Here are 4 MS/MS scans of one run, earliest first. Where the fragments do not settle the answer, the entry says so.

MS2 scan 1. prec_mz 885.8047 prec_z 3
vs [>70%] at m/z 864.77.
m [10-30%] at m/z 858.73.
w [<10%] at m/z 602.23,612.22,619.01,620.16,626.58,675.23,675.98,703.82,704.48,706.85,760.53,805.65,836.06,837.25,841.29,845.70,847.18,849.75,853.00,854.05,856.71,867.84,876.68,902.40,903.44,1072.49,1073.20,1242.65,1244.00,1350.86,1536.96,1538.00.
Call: (tmt)-VEPAPAANSLGLGLK(ac)PGQSM(ox)MGSR (0.20); or (tmt)-VEPAPAANSLGLGLK(ac)PGQSMM(ox)GSR (0.20); or (tmt)-VEPAPAANSLGLGLK(ac)P(ox)GQSMMGSR (0.15)
Fragment annotation (top candidate): 845.70 is b15++ | 760.53 is b14++ | 619.01 is b11++ | 703.82 is b13++ | 626.58 is b4

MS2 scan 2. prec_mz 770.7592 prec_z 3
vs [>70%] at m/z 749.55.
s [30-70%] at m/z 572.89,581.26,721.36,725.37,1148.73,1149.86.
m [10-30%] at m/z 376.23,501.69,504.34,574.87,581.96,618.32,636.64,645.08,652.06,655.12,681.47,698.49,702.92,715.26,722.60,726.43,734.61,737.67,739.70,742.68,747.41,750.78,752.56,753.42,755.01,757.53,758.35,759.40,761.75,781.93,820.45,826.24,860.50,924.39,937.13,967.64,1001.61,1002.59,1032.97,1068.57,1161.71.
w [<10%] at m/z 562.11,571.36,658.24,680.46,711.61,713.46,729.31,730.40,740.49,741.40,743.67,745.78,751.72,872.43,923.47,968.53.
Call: (tmt)-VLMEK(ac)EFPGFLENQK(tmt) as its M+1 isotope (0.99)
Fragment annotation: 581.26 is y8++ | 1148.73 is b7 | 1149.86 is b7 isotope | 725.37 is b10++ | 747.41 is y4 | 1001.61 is b6 | 967.64 is b14++ | 1161.71 is y8 | 618.32 is y3 | 860.50 is y5 | 376.23 is y1 | 652.06 is b9++ | 504.34 is y2 | 574.87 is b7++ | 781.93 is b11++ | 1002.59 is b6 isotope | 730.40 is y4-NH3 | 872.43 is b5

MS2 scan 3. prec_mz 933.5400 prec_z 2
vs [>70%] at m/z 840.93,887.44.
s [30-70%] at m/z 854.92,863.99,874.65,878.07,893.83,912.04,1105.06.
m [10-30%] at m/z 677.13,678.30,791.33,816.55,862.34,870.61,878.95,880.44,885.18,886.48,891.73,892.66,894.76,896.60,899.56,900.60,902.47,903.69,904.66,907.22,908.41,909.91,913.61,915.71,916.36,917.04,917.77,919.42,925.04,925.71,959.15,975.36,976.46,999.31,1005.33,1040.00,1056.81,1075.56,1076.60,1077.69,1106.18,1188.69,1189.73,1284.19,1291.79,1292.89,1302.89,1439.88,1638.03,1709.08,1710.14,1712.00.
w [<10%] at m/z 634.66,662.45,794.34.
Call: (tmt)-PTFSQTIALLNIYR (0.80)
Fragment annotation: 862.34 is y7 | 1076.60 is y9 | 1075.56 is b8 | 791.33 is y6 | 1188.69 is b9 | 1291.79 is y11 | 1077.69 is y9 isotope | 662.45 is b4

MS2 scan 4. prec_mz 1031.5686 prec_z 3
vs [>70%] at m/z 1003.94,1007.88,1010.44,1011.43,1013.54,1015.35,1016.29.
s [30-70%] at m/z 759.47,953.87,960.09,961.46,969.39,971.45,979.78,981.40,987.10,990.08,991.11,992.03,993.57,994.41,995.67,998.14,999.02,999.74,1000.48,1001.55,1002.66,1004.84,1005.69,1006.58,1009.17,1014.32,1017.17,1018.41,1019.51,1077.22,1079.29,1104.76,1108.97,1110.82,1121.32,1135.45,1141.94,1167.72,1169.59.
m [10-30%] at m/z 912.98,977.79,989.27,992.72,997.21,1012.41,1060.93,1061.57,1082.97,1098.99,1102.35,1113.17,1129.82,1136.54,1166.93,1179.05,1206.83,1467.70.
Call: unidentified

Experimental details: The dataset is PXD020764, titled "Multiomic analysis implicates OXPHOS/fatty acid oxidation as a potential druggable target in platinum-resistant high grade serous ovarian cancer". Sample from Homo sapiens. Cell lysates digested, acetyl-lysine peptides enriched with an antibody, TMT-10plex labelled with a pooled bridge channel, analysed by LC-MS/MS on an Orbitrap Fusion. Sample details: material: cells; health: high grade serous ovarian cancer; extract: acetyl-lysine peptide enrichment (acetylome); multiplexed conditions: cell line pairs (platinum-sensitive and resistant), carboplatin 8 h, 24 h or vehicle, plus bridge channel. The sample was digested using trypsin. Instrument = Orbitrap Fusion; fragmentation = CID. Fragment m/z values are accurate only to about 0.5.